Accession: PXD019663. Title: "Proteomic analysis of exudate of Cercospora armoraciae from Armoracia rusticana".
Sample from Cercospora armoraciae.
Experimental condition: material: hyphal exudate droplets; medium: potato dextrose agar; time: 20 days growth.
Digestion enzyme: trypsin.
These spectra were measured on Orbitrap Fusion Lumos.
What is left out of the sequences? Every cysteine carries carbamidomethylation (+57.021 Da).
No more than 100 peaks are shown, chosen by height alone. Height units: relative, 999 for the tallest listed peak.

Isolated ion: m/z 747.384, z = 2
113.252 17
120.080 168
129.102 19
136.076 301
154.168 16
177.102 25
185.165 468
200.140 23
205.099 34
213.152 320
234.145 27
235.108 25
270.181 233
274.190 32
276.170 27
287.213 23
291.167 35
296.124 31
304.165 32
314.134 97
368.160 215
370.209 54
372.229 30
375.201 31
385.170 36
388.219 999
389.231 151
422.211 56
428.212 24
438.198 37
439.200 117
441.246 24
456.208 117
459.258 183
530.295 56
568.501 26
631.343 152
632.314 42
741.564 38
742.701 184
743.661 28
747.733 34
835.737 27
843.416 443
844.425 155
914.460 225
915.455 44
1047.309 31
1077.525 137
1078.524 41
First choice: IVGFYAPN(+0.98)TAAPGSK (0.98)
Modifications: deamidation on N8; Molecular formula: C69H104N16O21; Bond coverage: 10 of 14; Source protein: Uncharacterized protein (CKM354_000493300, A0A9P3CCC4)
Peak annotations: 120.080 is imm. F; 129.102 is y1-H2O; 136.076 is imm. Y; 177.102 is internal GF-CO; 185.165 is a2; 205.099 is internal GF; 234.145 is y2; 235.108 is internal YA; 270.181 is b3; 291.167 is y3; 296.124 is internal PN(+0.98)T-H2O; 304.165 is internal VGF; 314.134 is internal PN(+0.98)T; 368.160 is internal GFY; 370.209 is y4-H2O; 385.170 is internal APN(+0.98)T; 388.219 is y4; 422.211 is y9²⁺; 439.200 is internal GFYA; 441.246 is y5-H2O; 456.208 is internal PN(+0.98)TAA; 459.258 is y5; 530.295 is y6; 631.343 is y7; 843.416 is y9; 844.425 is y9+i; 914.460 is y10; 915.455 is y10+i; 1077.525 is y11; 1078.524 is y11+i